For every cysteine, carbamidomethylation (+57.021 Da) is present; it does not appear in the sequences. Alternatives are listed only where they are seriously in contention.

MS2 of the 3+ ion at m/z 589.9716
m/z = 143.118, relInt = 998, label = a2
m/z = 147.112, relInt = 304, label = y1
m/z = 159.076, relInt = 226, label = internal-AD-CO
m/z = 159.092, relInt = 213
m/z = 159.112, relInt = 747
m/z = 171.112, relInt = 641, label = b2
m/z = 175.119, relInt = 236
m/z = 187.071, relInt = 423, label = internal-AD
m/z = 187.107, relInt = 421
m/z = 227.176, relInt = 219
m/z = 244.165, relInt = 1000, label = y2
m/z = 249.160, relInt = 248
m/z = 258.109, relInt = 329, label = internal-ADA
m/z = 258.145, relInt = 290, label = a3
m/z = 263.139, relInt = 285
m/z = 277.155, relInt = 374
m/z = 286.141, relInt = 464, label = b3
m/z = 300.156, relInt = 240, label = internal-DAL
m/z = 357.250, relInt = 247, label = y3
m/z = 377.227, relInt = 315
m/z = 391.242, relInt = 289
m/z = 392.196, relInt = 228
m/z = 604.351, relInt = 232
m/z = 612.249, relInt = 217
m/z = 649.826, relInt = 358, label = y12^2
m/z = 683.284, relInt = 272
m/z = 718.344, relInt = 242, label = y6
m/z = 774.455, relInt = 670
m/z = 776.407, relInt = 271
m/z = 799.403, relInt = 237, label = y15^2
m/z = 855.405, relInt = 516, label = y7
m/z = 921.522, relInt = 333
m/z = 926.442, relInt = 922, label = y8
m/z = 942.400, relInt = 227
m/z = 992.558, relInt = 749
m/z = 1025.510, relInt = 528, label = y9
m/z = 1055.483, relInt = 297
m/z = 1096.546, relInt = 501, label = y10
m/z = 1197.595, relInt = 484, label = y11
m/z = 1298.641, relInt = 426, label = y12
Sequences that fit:
  VADALTTAVAHMDDLPK | very high
Molecular formula: C76H126N20O26S; Calculated mass: 1766.8873 Da; Precursor error: +3.2 ppm; Backbone bonds with an ion: 12 of 16; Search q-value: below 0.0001; Source protein: Hemoglobin subunit alpha-1 (LOC113933387, A0A6J2EUE2); Residues: 63-79; Neutral mass: 1766.893 Da; Residues the ladder does not order: V1-A2, A4-L5, M12-D14

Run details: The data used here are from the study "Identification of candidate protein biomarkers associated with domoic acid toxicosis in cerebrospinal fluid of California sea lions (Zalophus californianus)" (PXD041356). Sample species: Zalophus californianus. Sample conditions: material: cerebrospinal fluid; setting: stranded animals in rehabilitation, collected post-mortem. The enzyme used for digestion was trypsin. The spectra were recorded on Orbitrap Fusion Lumos.